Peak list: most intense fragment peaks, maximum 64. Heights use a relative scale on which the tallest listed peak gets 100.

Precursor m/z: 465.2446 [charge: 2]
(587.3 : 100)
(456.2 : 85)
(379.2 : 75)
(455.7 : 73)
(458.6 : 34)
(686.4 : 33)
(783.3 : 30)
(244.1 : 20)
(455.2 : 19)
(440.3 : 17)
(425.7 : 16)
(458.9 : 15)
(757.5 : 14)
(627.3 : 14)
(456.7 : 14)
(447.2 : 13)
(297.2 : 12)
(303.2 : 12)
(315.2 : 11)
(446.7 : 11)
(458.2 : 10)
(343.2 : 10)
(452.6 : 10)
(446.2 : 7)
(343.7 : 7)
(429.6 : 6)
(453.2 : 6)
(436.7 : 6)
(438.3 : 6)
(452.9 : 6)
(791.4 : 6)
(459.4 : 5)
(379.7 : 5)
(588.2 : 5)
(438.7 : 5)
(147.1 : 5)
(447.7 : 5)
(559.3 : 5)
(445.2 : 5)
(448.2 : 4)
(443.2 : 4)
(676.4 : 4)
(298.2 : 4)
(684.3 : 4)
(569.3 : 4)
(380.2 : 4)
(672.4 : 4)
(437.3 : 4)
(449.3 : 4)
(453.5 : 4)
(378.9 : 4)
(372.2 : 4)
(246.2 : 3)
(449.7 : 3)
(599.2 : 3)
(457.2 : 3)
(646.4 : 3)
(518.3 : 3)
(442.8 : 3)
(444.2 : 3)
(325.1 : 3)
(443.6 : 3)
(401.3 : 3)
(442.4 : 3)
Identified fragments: 147.1 [y1] | 246.2 [y2] | 303.2 [y3] | 440.3 [y4] | 587.3 [y5] | 686.4 [y6] | 757.5 [y7] | 379.2 [y7^2+] | 244.1 [b3] | 343.2 [b4] | 627.3 [b6] | 684.3 [b7] | 783.3 [b8] | 325.1 [b4-H2O] | 315.2 [a4] | 456.2 [parent-H2O^2+] | 588.2 [y5 isotope]
Hits:
1. GDAVFHGVK (prob. 99%)
Chemical formula: C42H64N12O12 | Theoretical neutral mass: 928.4767 Da | Precursor mass error: -2.2 ppm | Bonds covered: 7 of 8 | Neutral mass: 928.475 Da | Residues the ladder does not order: G1-D2

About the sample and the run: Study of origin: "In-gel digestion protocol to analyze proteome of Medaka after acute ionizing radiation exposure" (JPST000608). The digesting enzyme was trypsin. Expect fragment mass errors of up to 0.5 m/z.